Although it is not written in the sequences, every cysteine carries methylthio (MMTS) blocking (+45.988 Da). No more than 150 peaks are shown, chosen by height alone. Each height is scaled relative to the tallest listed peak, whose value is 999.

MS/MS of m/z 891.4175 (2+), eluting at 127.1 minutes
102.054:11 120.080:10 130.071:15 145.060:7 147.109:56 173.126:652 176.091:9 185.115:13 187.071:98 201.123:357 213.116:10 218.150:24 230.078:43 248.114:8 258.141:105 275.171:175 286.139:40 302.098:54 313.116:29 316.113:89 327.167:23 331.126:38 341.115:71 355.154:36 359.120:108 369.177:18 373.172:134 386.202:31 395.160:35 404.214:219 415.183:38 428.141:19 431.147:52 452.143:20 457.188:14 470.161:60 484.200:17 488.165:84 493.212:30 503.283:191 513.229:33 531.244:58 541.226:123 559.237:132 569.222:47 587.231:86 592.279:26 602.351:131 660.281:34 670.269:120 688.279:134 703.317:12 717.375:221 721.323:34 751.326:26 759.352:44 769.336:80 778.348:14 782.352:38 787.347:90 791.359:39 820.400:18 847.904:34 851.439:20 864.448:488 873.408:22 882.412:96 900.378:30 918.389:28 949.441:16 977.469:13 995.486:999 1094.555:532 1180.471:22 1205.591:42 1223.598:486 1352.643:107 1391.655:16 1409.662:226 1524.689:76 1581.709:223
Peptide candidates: {"SLGDGEEVMFDVVEGAK": "99%"}
Modifications: none; Formula: C76H120N18O29S; Monoisotopic mass: 1780.8189 Da; Precursor error: +0.9 ppm; Bond coverage: 15 of 16; Observed mass: 1780.820 Da
Ion assignments: 995.486 y9+, 173.126 a2+, 1094.555 y10+, 864.448 y8+, 1223.598 y11+, 201.123 b2+, 1409.662 y13+, 1581.709 y15+, 717.375 y7+, 404.214 y4+, 503.283 y5+, 275.171 y3+, 373.172 b4+, 688.279 b7+, 559.237 b6+, 602.351 y6+, 541.226 b6-H2O+, 670.269 b7-H2O+, 359.120 internal GDGE, 1352.643 y12+, 187.071 internal GE, 882.412 precursor-H2O++, 787.347 b8+, 316.113 internal GEE, 769.336 b8-H2O+, 1524.689 y14+, 531.244 a6+, 302.098 internal DGE, 759.352 a8+, 230.078 internal GDG, 1205.591 y11-H2O+, 286.139 internal LGD, 791.359 y15++, 415.183 internal GEEV, 782.352 y15-H2O++, 847.904 y16++, 660.281 a7+, 386.202 y4-H2O+, 493.212 internal VMFD, 900.378 b9-H2O+, 918.389 b9+, 218.150 y2+, 1391.655 y13-H2O+, 977.469 y9-H2O+, 102.054 imm(E), 120.080 imm(F)

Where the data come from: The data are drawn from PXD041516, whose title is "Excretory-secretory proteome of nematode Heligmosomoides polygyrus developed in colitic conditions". Species sampled: Heligmosomoides polygyrus bakeri. Conditions of this sample: material: excretory-secretory products; time: L4 stage (6 days post infection). The digestion used trypsin. The instrument was LTQ Orbitrap Elite.